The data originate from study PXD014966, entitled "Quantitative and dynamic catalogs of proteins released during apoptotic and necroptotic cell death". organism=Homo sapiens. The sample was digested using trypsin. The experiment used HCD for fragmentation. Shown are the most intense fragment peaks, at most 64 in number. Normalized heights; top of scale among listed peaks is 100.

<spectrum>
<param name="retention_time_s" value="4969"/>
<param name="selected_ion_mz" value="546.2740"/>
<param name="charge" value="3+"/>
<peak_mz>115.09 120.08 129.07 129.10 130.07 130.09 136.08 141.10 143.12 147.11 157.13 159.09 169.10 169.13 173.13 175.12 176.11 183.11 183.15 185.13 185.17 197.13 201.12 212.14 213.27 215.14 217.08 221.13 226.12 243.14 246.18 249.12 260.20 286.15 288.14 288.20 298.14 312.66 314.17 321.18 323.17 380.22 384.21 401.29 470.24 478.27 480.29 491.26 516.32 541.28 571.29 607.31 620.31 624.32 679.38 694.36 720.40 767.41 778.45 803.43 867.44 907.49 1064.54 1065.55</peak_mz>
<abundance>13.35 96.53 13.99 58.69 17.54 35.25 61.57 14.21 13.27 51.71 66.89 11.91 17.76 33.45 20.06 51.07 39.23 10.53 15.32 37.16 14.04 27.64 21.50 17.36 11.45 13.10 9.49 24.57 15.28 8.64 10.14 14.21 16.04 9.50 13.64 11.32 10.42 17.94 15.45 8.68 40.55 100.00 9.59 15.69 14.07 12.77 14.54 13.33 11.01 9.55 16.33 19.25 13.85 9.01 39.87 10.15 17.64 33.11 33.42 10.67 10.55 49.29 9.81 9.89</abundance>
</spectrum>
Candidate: PVIC[Carbamidomethyl]ATQM[Oxidation]LESMIK (prob. 99%)
Calculated mass: 1635.8034 Da; Error: -2.0 ppm; Share of listed intensity explained: 22%; Backbone bonds with an ion: 9 of 13; Protein's organism: Homo sapiens; Precursor neutral mass: 1635.800 Da
Peak assignments: 129.10 [y1-H2O], 147.11 [y1], 130.09 [y1-NH3], 169.13 [a2], 197.13 [b2], 607.31 [y5], 720.40 [y6], 260.20 [y2], 470.24 [b4], 478.27 [y4], 803.43 [y7-CH4SO], 867.44 [y7], 541.28 [b5], 624.32 [b6-H2O]